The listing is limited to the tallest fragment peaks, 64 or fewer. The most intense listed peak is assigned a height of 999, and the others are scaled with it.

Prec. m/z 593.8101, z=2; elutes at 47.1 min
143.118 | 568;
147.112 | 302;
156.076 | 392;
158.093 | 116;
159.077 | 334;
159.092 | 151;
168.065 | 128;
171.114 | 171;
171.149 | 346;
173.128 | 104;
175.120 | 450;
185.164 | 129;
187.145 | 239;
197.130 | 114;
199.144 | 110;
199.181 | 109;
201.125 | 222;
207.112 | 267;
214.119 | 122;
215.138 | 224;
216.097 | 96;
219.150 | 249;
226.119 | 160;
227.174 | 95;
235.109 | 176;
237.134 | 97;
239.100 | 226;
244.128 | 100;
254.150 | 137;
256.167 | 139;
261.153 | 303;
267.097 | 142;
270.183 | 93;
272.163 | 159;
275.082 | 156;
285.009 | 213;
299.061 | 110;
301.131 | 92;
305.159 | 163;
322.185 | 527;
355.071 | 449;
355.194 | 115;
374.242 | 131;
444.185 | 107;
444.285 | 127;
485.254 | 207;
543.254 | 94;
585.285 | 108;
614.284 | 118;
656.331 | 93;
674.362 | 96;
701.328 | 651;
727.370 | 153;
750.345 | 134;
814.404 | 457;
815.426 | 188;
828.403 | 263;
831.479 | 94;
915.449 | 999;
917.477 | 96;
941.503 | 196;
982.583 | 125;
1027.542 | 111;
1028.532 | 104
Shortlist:
- TGITLSEYFR, confident
Theoretical neutral mass: 1185.6030 Da | Protein's organism: Homo sapiens | Specificity: one end was not made by the enzyme
Peak identities:
mz,ion
915.449,y7
701.328,y5
322.185,y2
814.404,y6
175.120,y1
159.077,b2
485.254,y3
305.159,y2-NH3
272.163,b3
254.150,b3-H2O
614.284,y4
158.093,y1-NH3
355.194,b4-H2O
585.285,precursor-NH3^2+
1028.532,y8

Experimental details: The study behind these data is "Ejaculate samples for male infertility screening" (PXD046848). The specimen is from Homo sapiens. Ejaculate split; centrifugation separated seminal plasma and PBS-washed spermatozoa. SDS lysis, 1D-gel concentration, in-gel trypsin digestion. Nano-LC (Ultimate 3000) on a Q Exactive HF Orbitrap, label-free shotgun. The sample: material: whole ejaculate; clinical group: healthy normozoospermic fertile. The sample was digested using trypsin. The spectra were recorded on Q Exactive HF.